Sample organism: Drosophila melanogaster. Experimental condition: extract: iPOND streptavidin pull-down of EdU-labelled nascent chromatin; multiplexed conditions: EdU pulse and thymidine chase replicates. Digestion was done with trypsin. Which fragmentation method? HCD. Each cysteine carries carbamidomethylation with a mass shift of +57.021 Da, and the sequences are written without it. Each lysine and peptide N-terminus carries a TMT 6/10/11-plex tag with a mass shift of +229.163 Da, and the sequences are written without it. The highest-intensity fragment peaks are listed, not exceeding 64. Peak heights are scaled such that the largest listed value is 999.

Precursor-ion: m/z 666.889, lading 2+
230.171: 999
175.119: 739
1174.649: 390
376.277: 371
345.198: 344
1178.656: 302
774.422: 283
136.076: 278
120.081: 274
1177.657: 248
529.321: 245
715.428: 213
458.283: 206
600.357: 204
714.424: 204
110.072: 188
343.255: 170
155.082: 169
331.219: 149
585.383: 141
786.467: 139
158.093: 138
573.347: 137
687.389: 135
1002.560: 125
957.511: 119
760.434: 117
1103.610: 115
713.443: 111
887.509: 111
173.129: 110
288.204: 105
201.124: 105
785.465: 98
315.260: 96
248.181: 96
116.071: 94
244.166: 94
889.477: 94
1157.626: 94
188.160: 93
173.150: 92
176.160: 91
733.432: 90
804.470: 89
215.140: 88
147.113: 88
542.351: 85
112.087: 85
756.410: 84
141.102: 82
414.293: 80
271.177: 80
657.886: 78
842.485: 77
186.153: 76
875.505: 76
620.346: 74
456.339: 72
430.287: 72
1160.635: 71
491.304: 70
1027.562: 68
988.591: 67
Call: TLENSIASIR
Certainty: confident
Mods: only the fixed ones
Elemental formula: C54[13C]4H102N15[15N]O19
Intensity explained: 34%
Bond coverage: 8 of 9
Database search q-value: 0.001
Neutral mass: 1331.763 Da
Order taken from the database: A7-S8
Marked peaks:
mz,ion
175.119,y(1)
288.204,y(2)
760.434,y(7)
889.477,y(8)
1002.560,y(9)
331.219,b(1)
573.347,b(3)
687.389,b(4)
774.422,b(5)
887.509,b(6)
158.093,y(1)-NH3
271.177,y(2)-NH3
756.410,b(5)-H2O
1027.562,b(8)-H2O
657.886,prec-H2O++
112.087,imm R-NH3
230.171,tag ion